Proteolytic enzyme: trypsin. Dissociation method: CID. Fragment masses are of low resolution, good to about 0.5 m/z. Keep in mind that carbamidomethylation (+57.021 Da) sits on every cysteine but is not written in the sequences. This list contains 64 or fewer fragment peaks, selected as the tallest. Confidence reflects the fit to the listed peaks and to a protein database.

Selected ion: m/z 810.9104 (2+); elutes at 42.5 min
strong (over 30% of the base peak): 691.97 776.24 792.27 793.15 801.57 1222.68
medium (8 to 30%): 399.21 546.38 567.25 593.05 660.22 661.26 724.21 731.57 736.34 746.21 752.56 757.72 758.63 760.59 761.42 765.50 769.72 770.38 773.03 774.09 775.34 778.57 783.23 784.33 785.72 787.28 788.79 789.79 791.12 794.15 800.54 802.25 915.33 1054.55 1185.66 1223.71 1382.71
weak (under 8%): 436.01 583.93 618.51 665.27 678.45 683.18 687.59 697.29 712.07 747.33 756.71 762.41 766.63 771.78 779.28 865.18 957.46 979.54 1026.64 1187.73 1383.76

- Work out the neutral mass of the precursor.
  1619.806 Da, found by subtracting 1.00728 from the m/z and multiplying the difference by 2.

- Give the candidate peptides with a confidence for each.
  THCPAPAEDIQILR (0.99)

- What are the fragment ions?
  957.46,y8
1054.55,y9
1222.68,y11
1382.71,y12
691.97,y12(2+)
760.59,y13(2+)
399.21,b3
567.25,b5
979.54,b9
801.57,p-H2O(2+)
1223.71,y11 iso1
1383.76,y12 iso1

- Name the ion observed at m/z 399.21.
  The peak at m/z 399.21 is the ion b3, which here means the first 3 residues (THC), charge 1+.

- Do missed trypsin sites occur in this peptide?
  None were missed.

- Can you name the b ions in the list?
  b3, b5 and b9.